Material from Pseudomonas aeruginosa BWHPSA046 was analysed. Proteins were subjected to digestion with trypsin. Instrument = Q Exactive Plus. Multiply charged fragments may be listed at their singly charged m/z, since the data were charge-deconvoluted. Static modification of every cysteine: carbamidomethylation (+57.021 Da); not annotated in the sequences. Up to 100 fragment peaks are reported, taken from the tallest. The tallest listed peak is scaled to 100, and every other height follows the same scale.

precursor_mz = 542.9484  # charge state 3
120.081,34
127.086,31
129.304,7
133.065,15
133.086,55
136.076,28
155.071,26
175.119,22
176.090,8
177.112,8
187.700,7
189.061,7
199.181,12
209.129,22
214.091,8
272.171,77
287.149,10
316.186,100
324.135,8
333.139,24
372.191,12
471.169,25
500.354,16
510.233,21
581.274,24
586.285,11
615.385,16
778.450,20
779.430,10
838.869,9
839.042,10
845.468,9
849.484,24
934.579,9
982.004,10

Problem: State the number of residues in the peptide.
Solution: 14 residues.

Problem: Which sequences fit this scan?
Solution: {"EHGM(+15.99)PPLAYDLLVR": 0.99}

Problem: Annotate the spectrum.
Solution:
mz,ion
175.119,y1
500.354,y4
615.385,y5
778.450,y6
849.484,y7
324.135,b3
471.169,b4
333.139,b6^2
136.076,imm Y